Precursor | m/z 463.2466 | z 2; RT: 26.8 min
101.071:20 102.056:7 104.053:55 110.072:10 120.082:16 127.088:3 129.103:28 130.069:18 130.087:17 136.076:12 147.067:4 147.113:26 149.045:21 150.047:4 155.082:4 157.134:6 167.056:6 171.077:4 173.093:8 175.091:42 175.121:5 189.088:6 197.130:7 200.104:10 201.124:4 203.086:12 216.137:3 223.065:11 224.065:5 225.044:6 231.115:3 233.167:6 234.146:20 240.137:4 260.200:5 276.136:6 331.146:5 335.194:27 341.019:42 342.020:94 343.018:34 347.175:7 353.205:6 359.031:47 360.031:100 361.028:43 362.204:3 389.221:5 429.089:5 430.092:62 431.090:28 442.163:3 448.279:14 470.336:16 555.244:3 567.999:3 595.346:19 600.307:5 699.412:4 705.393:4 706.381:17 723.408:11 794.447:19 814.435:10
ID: MAQFITSK
Certainty: near certain
Formula: C41H68N10O12S
Error: +5.1 ppm
Matched intensity: 35%
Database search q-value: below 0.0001
From protein: 3-methyl-2-oxobutanoate hydroxymethyltransferase (ECM31, P38122)
Position in protein: 218-225
Precursor neutral mass: 924.479 Da
Peak annotations: 147.113 y1; 234.146 y2; 335.194 y3; 448.279 y4; 595.346 y5; 723.408 y6; 362.204 y6^2; 794.447 y7; 203.086 b2; 331.146 b3; 129.103 y1-H2O; 130.087 y1-NH3; 216.137 y2-H2O; 705.393 y6-H2O; 706.381 y6-NH3; 353.205 y6-H2O^2; 175.091 a2; 347.175 internal AQF; 389.221 internal QFI; 101.071 Imm-Q; 104.053 Imm-M; 120.082 Imm-F

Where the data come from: Sample origin: Saccharomyces cerevisiae. Conditions of this sample: material: mitochondria; genotype: wild type; method: Orbitrap Exploris 480, DDA positive mode. Proteins were proteolysed with trypsin. Method used for fragmentation: HCD.